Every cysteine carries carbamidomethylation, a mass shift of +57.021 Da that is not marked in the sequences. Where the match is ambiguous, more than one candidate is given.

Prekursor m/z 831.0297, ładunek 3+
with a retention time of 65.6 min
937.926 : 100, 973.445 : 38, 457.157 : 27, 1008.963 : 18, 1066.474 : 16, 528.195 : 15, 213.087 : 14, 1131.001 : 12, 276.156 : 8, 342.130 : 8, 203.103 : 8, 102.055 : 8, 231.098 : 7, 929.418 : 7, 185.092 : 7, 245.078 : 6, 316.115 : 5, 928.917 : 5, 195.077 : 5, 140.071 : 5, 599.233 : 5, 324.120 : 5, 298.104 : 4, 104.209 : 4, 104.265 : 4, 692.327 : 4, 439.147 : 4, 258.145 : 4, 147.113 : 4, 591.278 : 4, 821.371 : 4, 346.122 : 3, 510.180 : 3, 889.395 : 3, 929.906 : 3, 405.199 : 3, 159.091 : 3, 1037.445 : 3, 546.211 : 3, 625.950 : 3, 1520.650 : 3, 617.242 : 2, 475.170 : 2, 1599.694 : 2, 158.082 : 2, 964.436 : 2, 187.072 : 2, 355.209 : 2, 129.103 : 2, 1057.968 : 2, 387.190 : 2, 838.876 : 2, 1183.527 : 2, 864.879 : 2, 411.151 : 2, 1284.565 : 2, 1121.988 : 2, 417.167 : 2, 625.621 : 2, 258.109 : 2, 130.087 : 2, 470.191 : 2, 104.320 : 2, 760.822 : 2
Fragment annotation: 147.11 y1 +K | 276.16 y2 +E | 405.20 y3 +E | 203.10 y3++ | 591.28 y4 +W | 692.33 y5 +T | 821.37 y6 +E | 1037.45 y8 +SE | 1520.65 y12 | 760.82 y12++ | 838.88 y13++ +R | 889.40 y14++ +T | 937.93 y15++ +P | 973.45 y16++ +A | 1008.96 y17++ +A | 1066.47 y18++ +D | 1131.00 y19++ +E | 231.10 b2 +ET | 475.17 b4 +ED | 546.21 b5 +A | 617.24 b6 +A | 129.10 y1-H2O | 130.09 y1-NH3 | 258.15 y2-H2O | 387.19 y3-H2O | 928.92 y15-H2O++ | 929.42 y15-NH3++ | 964.44 y16-H2O++ | 1057.97 y18-NH3++ | 1121.99 y19-H2O++ | 213.09 b2-H2O | 342.13 b3-H2O | 457.16 b4-H2O | 528.20 b5-H2O | 599.23 b6-H2O | 102.06 a1 | 187.07 DA internal | 245.08 ED internal | 258.11 QE internal | 298.10 EDA-H2O internal | 316.12 EDA internal | 346.12 TED internal | 355.21 PTR internal | 159.09 imm W
Candidates, best first: {"ETEDAAPTRPQEESEETWEEK": "99%"}
Mods: none | Molecular formula: C103H155N27O45 | Explained intensity: 86% | Bond coverage: 15 of 20 | Protein: Eukaryotic translation initiation factor 4 gamma 1 (EIF4G1, A0A8V0Z8Y0) | Residues: 612-632 | Taxon: Gallus gallus | Measured neutral mass: 2490.067 Da

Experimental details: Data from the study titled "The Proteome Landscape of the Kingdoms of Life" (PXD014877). Sample conditions: organism: Gallus gallus; fraction: high-pH fraction 7. Digestion of the proteins employed trypsin. For these measurements the instrument was Q Exactive and fragmentation was done by HCD.